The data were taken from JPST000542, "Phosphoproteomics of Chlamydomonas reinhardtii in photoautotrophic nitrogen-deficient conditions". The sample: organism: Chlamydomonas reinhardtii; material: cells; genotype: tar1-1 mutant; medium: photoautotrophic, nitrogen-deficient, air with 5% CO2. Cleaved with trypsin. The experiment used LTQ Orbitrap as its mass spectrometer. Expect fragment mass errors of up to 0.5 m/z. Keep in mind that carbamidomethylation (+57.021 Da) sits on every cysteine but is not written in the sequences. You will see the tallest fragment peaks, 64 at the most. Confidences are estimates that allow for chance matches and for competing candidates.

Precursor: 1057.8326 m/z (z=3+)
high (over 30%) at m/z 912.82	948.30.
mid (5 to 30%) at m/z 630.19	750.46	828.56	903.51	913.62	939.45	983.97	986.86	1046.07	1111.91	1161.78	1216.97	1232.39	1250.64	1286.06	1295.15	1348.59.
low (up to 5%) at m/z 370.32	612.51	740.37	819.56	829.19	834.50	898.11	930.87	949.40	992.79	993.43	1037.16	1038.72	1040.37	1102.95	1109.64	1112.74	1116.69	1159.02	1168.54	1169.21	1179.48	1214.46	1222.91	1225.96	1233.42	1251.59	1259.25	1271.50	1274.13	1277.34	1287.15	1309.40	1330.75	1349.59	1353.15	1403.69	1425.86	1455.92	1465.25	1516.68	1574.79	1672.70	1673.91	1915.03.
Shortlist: {"AGS(+79.97)ATSS(+79.97)LDGGAAAAPARPSGPPPQVGAPLGTPK": "35%", "AGS(+79.97)ATS(+79.97)SLDGGAAAAPARPSGPPPQVGAPLGTPK": "20%", "AGSATS(+79.97)S(+79.97)LDGGAAAAPARPSGPPPQVGAPLGTPK": "10%", "AGS(+79.97)AT(+79.97)SSLDGGAAAAPARPSGPPPQVGAPLGTPK": "10%"}
Identified fragments, taking the likeliest candidate: 912.82 = y19²⁺; 948.30 = y20²⁺; 1111.91 = y25²⁺; 983.97 = y21²⁺; 1250.64 = b15-H3PO4; 903.51 = y19-H2O²⁺ or y30-H3PO4³⁺; 750.46 = y16²⁺ or b17-NH3²⁺; 1161.78 = y12; 939.45 = y20-H2O²⁺ or y20-NH3²⁺; 1348.59 = b15; 1169.21 = y26²⁺; 1225.96 = y27²⁺; 1251.59 = b15-H3PO4 isotope; 1277.34 = b14; 740.37 = y8; 1309.40 = y28²⁺; 1672.70 = b18; 1179.48 = b14-H3PO4; 819.56 = y17-H2O²⁺; 1349.59 = b15 isotope; 612.51 = y6; 1574.79 = b18-H3PO4; 1516.68 = b17; 370.32 = b5-H3PO4